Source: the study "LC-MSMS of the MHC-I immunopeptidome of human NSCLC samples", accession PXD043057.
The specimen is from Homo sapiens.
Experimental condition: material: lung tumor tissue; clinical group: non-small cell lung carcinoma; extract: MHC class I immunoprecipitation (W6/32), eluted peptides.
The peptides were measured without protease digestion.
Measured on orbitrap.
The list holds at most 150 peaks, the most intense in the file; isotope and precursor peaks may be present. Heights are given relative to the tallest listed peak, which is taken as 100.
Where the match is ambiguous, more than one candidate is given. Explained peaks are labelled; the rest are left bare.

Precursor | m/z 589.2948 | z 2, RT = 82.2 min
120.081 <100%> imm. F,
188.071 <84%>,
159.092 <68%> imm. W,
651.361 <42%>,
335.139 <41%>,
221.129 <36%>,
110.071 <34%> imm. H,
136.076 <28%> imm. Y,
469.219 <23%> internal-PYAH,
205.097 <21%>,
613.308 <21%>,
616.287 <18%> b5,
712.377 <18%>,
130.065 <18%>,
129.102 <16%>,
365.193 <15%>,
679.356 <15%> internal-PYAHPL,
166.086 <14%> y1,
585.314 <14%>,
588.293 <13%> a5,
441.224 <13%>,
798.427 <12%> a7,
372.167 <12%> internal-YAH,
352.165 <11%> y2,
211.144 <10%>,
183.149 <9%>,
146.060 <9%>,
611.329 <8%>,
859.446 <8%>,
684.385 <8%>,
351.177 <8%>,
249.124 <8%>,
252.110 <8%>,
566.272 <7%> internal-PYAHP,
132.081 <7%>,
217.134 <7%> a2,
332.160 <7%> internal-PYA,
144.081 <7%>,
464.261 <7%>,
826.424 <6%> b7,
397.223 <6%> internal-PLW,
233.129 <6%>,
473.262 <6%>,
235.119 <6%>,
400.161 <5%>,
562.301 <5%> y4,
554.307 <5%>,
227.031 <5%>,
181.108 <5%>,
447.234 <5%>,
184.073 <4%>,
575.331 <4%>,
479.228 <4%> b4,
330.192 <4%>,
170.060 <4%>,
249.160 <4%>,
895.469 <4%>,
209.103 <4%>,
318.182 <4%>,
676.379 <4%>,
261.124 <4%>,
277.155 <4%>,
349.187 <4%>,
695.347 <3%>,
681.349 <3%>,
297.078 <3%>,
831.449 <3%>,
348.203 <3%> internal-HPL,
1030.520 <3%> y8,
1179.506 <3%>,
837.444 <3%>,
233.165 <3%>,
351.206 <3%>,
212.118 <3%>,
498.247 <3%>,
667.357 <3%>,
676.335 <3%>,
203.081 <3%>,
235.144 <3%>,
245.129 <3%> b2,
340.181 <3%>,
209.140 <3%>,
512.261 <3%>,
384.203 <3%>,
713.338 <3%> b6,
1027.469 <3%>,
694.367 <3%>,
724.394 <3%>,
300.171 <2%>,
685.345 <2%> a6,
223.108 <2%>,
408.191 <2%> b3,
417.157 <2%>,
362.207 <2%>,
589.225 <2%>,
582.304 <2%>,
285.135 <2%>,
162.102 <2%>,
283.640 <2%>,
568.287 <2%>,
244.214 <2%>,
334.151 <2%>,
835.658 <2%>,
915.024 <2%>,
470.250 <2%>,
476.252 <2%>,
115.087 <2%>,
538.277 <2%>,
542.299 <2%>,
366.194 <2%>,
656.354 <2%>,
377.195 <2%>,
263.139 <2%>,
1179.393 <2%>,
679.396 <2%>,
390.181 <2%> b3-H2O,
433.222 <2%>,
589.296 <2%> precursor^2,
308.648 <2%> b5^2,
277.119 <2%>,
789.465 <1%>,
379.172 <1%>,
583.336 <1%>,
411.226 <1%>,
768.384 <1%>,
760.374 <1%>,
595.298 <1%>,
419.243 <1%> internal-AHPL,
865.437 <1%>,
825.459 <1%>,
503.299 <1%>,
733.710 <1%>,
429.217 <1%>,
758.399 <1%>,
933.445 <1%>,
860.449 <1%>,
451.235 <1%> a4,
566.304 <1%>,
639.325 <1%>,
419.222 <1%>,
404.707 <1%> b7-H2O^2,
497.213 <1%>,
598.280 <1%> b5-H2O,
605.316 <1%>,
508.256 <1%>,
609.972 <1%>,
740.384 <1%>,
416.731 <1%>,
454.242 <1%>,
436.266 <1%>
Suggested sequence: FPYAHPLWF
Match probability: 99%
PTMs: none; Formula: C63H76N12O11; Calculated mass: 1176.5757 Da; Share of listed intensity explained: 38%; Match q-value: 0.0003; Protein: Cytochrome P450 4B1 (CYP4B1, P13584); Location: 77-85; Protein's organism: Homo sapiens
Probably co-isolated: TFINHVFIW (2+, m/z 588.81): y1 205.097, b2 249.124, y2 318.182, b3 362.207, b4 476.252, b5 613.308, b6 712.377, b7 859.446